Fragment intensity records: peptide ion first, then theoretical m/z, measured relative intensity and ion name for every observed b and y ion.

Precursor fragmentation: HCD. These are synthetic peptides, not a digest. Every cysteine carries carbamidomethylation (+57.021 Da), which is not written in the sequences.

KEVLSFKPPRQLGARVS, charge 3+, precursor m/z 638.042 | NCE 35
  (106.050 9) y1
  (258.145 15) b2
  (357.213 12) b3
  (470.297 4) b4
  (489.278 4) y5
  (492.291 4) y9^2
  (540.817 66) y10^2
  (602.362 3) y6
  (604.865 19) y11^2
  (678.399 37) y12^2
  (721.915 100) y13^2
  (730.421 5) y7
  (778.457 82) y14^2
  (827.991 96) y15^2
  (892.513 68) y16^2
  (1080.627 4) y10

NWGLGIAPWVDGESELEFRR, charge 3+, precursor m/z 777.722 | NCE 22
  (175.119 1) y1
  (301.130 49) b2
  (358.151 31) b3
  (471.235 16) b4
  (528.257 4) b5
  (561.781 3) y9^2
  (641.341 6) b6
  (712.378 4) b7
  (810.394 28) y13^2
  (845.913 51) y14^2
  (902.455 17) y15^2
  (930.966 96) y16^2
  (987.508 24) y17^2
  (1016.018 100) y18^2
  (1122.554 2) y9

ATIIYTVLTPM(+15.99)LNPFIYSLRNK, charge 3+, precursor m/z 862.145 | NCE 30
  (147.113 7) y1
  (173.092 6) b2
  (286.176 29) b3
  (399.260 13) b4
  (569.324 11) y9^2
  (617.373 10) y5
  (780.436 26) y6
  (804.932 100) y13^2
  (855.456 38) y14^2
  (893.520 8) y7
  (911.998 31) y15^2
  (961.532 8) y16^2
  (1012.056 18) y17^2
  (1093.588 23) y18^2
  (1137.641 51) y9
  (1251.684 17) y10
  (1608.857 19) y13

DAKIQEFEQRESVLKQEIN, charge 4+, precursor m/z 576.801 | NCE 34
  (133.061 100) y1
  (187.071 7) b2
  (246.145 6) y2
  (278.658 1) b5^2
  (315.166 9) b3
  (343.179 2) b6^2
  (428.250 14) b4
  (530.288 1) y9^2
  (556.309 7) b5
  (601.320 2) b15^3
  (608.338 1) y10^2
  (623.315 5) b10^2
  (631.341 6) y5
  (644.006 3) b16^3
  (672.367 5) y11^2
  (685.352 11) b6
  (687.020 6) b17^3
  (706.711 3) y17^3
  (724.715 3) b18^3
  (731.352 8) b12^2
  (736.889 7) y12^2
  (744.425 8) y6
  (780.886 8) b13^2
  (810.423 4) y13^2
  (837.428 9) b14^2
  (901.476 2) b15^2

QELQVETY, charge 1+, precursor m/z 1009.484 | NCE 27
  (182.081 5) y1
  (258.108 49) b2
  (283.129 16) y2
  (371.193 100) b3
  (412.171 6) y3
  (499.251 98) b4
  (511.240 7) y4
  (598.320 64) b5
  (639.298 16) y5
  (727.362 35) b6
  (752.383 8) y6
  (828.410 18) b7

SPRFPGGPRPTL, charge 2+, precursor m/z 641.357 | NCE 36
  (132.102 15) y1
  (330.202 20) y3
  (341.193 15) b3
  (476.759 48) b9^2
  (585.314 96) b5
  (699.357 21) b7
  (794.452 100) y8
  (941.520 47) y9

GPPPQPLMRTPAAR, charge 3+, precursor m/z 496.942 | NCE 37
  (155.081 40) b2
  (175.119 27) y1
  (246.156 2) y2
  (252.134 4) b3
  (414.246 6) y4
  (487.766 1) b9^2
  (506.790 19) y9^2
  (515.294 5) y5
  (570.819 7) y10^2
  (574.298 1) b6
  (619.345 79) y11^2
  (667.872 100) y12^2
  (802.435 1) y7
  (1012.572 3) y9

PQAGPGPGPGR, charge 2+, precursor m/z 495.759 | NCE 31
  (175.119 3) y1
  (226.119 67) b2
  (297.156 30) b3
  (319.174 6) y7^2
  (329.193 3) y3
  (347.685 4) y8^2
  (354.177 13) b4
  (447.233 7) y10^2
  (483.267 11) y5
  (508.251 4) b6
  (540.289 6) y6
  (637.342 35) y7
  (694.363 48) y8
  (765.400 100) y9
  (893.459 18) y10